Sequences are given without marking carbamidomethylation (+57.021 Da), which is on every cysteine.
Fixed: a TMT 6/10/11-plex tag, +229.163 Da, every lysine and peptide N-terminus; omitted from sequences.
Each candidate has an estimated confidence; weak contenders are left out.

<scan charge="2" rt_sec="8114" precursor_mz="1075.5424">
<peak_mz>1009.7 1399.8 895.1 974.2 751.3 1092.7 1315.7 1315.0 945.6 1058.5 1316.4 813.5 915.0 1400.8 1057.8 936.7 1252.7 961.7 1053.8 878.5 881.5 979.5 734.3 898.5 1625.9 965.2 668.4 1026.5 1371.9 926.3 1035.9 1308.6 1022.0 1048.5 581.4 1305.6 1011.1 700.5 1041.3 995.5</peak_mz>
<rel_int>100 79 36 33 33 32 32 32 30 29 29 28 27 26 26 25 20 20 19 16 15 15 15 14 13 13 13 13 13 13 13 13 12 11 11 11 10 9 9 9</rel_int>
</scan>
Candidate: ITHSPLTICFPEYTGAN - 99%
Modified residues: only the fixed ones | Elemental formula: C94[13C]4H149N22[15N]O29S | Theoretical neutral mass: 2149.0717 Da | Error: -0.7 ppm | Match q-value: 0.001 | Measured neutral mass: 2149.070 Da
Fragment assignments: 581.4 -> b3, 668.4 -> b4, 700.5 -> b10++, 734.3 -> y7-NH3, 751.3 -> y7, 813.5 -> b12++, 878.5 -> b6, 895.1 -> b13++, 898.5 -> y8, 945.6 -> b14++, 961.7 -> b7-H2O, 974.2 -> b15++, 979.5 -> b7, 1009.7 -> b16++, 1058.5 -> y9, 1092.7 -> b8, 1252.7 -> b9, 1399.8 -> b10, 1400.8 -> b10 M+1, 1625.9 -> b12

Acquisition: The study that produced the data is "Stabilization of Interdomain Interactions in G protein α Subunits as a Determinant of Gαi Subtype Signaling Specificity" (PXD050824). The sample comes from Homo sapiens. Proteolytic enzyme: trypsin. Setup: Orbitrap Fusion, CID. Fragment masses are of low resolution, good to about 0.5 m/z.